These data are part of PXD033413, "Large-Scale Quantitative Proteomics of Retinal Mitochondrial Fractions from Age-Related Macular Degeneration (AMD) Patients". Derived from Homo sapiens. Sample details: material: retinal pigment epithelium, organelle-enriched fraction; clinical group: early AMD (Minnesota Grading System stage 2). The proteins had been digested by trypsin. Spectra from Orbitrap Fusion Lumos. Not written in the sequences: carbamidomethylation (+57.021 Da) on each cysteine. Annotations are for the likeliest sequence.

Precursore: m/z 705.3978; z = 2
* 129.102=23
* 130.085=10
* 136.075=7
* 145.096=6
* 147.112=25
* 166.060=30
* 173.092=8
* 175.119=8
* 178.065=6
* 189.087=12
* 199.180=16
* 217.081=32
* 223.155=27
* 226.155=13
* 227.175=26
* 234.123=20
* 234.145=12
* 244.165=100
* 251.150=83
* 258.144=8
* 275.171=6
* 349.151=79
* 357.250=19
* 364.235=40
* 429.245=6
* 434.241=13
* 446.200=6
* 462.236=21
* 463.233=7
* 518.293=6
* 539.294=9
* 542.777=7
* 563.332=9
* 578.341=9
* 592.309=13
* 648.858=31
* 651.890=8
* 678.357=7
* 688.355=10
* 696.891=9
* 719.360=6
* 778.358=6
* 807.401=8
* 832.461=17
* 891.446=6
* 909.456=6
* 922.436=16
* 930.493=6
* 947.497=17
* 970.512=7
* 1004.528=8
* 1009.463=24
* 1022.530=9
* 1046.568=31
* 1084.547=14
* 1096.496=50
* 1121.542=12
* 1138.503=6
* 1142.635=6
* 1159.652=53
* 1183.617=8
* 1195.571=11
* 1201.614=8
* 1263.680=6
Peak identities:
129.102,y_1-H2O
130.085,y_1-NH3
147.112,y_1
223.155,a_2
234.145,y_2
251.150,b_2
258.144,int GLS
364.235,b_3
518.293,y_5
578.341,b_5
648.858,y_11++
696.891,p-NH3++
832.461,y_7
947.497,y_8
1046.568,y_9
1142.635,y_10-NH3
1159.652,y_10
1263.680,b_11
Suggested sequence: IHLVDKWNGLSK
Confidence: near certain, 99%
Chemical formula: C65H104N18O17
Mass error: -1.2 ppm
Matched intensity: 37%
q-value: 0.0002
Protein: Scavenger receptor class B member 1 (SCARB1, Q8WTV0)
Protein positions: 231-242